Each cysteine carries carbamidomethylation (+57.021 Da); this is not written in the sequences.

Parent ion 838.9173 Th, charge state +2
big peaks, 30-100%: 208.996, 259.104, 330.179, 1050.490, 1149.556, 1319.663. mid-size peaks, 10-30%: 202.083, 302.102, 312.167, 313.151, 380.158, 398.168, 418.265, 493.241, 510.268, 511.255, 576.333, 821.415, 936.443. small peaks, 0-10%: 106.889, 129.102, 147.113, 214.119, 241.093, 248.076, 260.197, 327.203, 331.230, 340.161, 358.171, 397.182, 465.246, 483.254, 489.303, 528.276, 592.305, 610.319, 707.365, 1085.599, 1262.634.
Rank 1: SNGVGLVNDNMSASALK
Chance of being right: 99%
Not ruled out: n/a
Mods: none
Molecular formula: C68H117N21O26S
Calculated mass: 1675.8199 Da
Precursor mass error: +0.1 ppm
Intensity explained: 79%
Cleavages seen: 15 of 16
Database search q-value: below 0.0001
Source protein: BMP family ABC transporter substrate-binding protein (BSQ49_11380, A0A3Q8CY96)
Taxon: Liquorilactobacillus hordei
Order not fixed by the main ion series: S1-N2
Fragment ions:
y1-H2O+	129.102
y1+	147.113
b2+	202.083
internal VN	214.119
b3-H2O+	241.093
b3+	259.104
y2+	260.197
internal LVN	327.203
a4+	330.179
y3+	331.230
b4-H2O+	340.161
b4+	358.171
b5-H2O+	397.182
b5-NH3+	398.168
y4+	418.265
y5+	489.303
b6-H2O+	510.268
b6-NH3+	511.255
b6+	528.276
y6+	576.333
b7-NH3+	610.319
y7+	707.365
y8+	821.415
y9+	936.443
y10+	1050.490
y11+	1149.556
y12+	1262.634
y13+	1319.663

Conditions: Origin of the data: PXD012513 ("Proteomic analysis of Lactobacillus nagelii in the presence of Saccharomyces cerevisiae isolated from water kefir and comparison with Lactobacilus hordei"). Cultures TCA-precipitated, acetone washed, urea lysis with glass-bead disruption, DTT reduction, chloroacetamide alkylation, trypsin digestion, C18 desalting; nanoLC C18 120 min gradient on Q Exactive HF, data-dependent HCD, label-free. The sample: organism: Liquorilactobacillus hordei; strain: TMW 1.1822; material: whole culture cells; treatment: none (single culture); time: 10 hour; medium: water kefir medium. The proteins were cleaved with trypsin. Setup: Q Exactive HF, HCD.